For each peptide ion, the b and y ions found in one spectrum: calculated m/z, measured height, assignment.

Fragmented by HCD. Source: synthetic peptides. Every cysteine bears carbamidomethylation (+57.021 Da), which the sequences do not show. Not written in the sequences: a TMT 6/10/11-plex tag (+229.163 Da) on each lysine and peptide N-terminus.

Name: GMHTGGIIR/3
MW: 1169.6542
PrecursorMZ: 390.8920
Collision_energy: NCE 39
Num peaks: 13
175.119 43 y1
278.149 12 b3++
287.192 73 b1
288.203 16 y2
328.673 4 b4++
357.184 3 b5++
385.694 8 b6++
401.287 4 y3
418.232 100 b2
458.309 14 y4
515.330 40 y5
555.291 6 b3
616.378 16 y6

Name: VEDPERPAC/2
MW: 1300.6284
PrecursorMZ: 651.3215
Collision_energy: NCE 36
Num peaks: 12
179.048 6 y1
250.086 3 y2
329.239 8 b1
347.138 12 y3
458.281 7 b2
478.256 5 b6++
503.239 7 y4
573.308 81 b3
729.335 100 y6
799.404 6 b5
844.362 4 y7
973.404 5 y8

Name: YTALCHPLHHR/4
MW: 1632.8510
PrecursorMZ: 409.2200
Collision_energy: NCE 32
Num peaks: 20
156.593 3 y2++
175.119 39 y1
225.122 5 y3++
281.664 3 y4++
312.178 19 y2
330.190 28 y5++
357.187 4 y8+++
393.234 44 b1
398.720 15 y6++
449.237 19 y3
478.735 21 y7++
494.281 55 b2
535.277 9 y8++
562.321 12 y4
565.318 56 b3
570.796 5 y9++
659.374 100 y5
678.402 12 b4
796.432 5 y6
838.433 7 b5